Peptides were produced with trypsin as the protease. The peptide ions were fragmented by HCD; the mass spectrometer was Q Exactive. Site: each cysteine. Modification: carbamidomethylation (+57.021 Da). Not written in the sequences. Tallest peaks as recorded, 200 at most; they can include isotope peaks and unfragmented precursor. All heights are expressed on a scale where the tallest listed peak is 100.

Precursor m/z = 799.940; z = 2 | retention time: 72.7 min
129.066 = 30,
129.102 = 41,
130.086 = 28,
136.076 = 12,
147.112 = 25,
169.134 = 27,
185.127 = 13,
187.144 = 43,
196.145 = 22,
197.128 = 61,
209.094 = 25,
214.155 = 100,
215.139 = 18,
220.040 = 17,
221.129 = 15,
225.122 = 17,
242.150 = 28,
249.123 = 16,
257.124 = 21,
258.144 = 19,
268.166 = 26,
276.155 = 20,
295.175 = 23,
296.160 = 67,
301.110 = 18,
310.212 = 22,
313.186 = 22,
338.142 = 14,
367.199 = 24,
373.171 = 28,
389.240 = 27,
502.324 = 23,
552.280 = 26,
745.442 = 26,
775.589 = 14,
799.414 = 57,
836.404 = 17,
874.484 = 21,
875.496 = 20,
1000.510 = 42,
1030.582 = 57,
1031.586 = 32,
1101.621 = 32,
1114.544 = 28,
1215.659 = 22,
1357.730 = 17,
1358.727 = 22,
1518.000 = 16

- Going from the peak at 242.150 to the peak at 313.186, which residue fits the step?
  The difference is 71.036, which corresponds to alanine (A), residue mass 71.037.

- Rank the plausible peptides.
  QIAANAGVEGSVIIEK
Probability: 99%
Alternatives: nothing close

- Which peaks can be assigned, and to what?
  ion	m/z
internal AG	129.066
y_1-18	129.102
y_1-17	130.086
y_1	147.112
internal IA	185.127
a_2	214.155
b_2-17	225.122
b_2	242.150
internal AAN	257.124
y_2-18	258.144
y_2	276.155
b_3-18	295.175
b_3-17	296.160
b_3	313.186
b_4-17	367.199
internal VEGS	373.171
y_3	389.240
y_4	502.324
b_6-17	552.280
y_7	745.442
y_8	874.484
y_10	1030.582
y_10 isotope	1031.586
y_11	1101.621
y_12	1215.659
y_14	1357.730
y_14 isotope	1358.727